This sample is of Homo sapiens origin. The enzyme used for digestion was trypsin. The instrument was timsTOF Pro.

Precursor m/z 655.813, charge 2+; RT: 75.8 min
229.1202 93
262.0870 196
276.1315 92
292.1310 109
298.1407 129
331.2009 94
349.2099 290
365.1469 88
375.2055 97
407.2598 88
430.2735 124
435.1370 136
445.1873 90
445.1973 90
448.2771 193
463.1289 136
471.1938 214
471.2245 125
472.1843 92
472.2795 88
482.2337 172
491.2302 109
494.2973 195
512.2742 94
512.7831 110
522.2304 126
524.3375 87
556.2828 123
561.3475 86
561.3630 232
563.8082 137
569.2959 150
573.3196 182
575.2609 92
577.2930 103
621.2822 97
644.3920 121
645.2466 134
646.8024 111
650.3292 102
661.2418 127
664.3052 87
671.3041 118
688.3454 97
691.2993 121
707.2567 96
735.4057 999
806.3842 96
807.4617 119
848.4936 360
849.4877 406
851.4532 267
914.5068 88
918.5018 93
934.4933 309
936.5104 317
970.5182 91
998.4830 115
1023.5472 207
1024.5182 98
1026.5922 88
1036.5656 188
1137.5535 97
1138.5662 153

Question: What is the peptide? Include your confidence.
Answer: (+42.01)-MDC(+71.04)LC(+71.04)IVTTK - confident

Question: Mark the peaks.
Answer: [(331.2009, "y3-18"), (349.2099, "y3"), (430.2735, "y4-18"), (435.1370, "a3"), (448.2771, "y4"), (463.1289, "b3"), (561.3630, "y5"), (569.2959, "y9^2+"), (646.8024, "precursor-18^2+"), (735.4057, "y6"), (848.4936, "y7"), (1137.5535, "y9")]

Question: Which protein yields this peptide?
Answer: Disks large homolog 4 (DLG4, P78352), residues 1 to 10.

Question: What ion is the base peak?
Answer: The peak at m/z 735.4057 is the ion y6, which here means the last 6 residues (CIVTTK), charge 1+.

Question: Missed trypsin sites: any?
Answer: The peptide contains none.